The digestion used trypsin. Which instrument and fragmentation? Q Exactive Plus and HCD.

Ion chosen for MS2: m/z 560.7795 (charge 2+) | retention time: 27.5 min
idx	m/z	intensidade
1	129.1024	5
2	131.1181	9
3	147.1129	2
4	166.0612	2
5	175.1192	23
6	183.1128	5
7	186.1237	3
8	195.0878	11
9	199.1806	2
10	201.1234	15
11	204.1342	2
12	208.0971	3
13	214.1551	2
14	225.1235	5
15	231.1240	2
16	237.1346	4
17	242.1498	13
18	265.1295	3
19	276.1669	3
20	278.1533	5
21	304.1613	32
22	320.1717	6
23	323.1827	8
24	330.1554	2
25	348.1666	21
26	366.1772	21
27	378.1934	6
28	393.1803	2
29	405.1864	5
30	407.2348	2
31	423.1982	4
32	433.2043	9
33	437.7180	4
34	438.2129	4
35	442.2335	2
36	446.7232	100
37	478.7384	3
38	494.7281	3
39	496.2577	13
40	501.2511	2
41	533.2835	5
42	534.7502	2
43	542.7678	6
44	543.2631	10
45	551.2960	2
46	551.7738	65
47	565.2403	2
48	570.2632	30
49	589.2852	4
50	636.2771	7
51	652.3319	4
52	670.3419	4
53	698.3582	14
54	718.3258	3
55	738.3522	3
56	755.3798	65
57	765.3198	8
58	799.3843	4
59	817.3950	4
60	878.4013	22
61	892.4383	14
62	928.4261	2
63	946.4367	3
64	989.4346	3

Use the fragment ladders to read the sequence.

For the precursor at m/z 560.7795 in charge state 2+, the neutral mass is 1119.544 Da.

y series, read from the C-terminus, starting from water plus a proton (19.018):
y1 175.1192: +156.1014 = R
y2 304.1613: +129.0421 = E
y3 433.2043: +129.0430 = E
y4 570.2632: +137.0589 = H
y5 698.3582: +128.0950 = K
y6 755.3798: +57.0216 = G
y7 892.4383: +137.0585 = H
The gap from the last y ion to the whole peptide (MH+) is 228.11, which corresponds to tentatively D + L/I, or E + V, order unknown

b series, reading in from the N-terminus, initial value a proton (1.007):
b 366.1772: +365.1699 = unidentified residues
b 423.1982: +57.0210 = G
b 551.2960: +128.0978 = K
b 817.3950: +266.0990 = tentatively E + H, order unknown
b 946.4367: +129.0417 = E
MH+ minus water minus the last b ion: 156.10 = R

Sequence with mass gaps: [228.11 Da]HGKHEER.

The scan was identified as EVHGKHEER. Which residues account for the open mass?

Gap 228.11 -> EV (228.111)
Calculated mass 1119.542 Da; observed 1119.544 Da.

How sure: 99%
Fragment annotation:
175.1192 y1
186.1237 internal GK
195.0878 internal HG
201.1234 a2
237.1346 internal VH
304.1613 y2
323.1827 internal HGK
348.1666 b3-H2O
366.1772 b3
378.1934 y6 2+
405.1864 b4-H2O
423.1982 b4
433.2043 y3
437.7180 y7-H2O 2+
438.2129 y7-NH3 2+
446.7232 y7 2+
496.2577 y8 2+
533.2835 b5-H2O
551.2960 b5
551.7738 parent-H2O 2+
570.2632 y4
670.3419 b6-H2O
698.3582 y5
738.3522 y6-NH3
755.3798 y6
799.3843 b7-H2O
817.3950 b7
892.4383 y7
928.4261 b8-H2O
946.4367 b8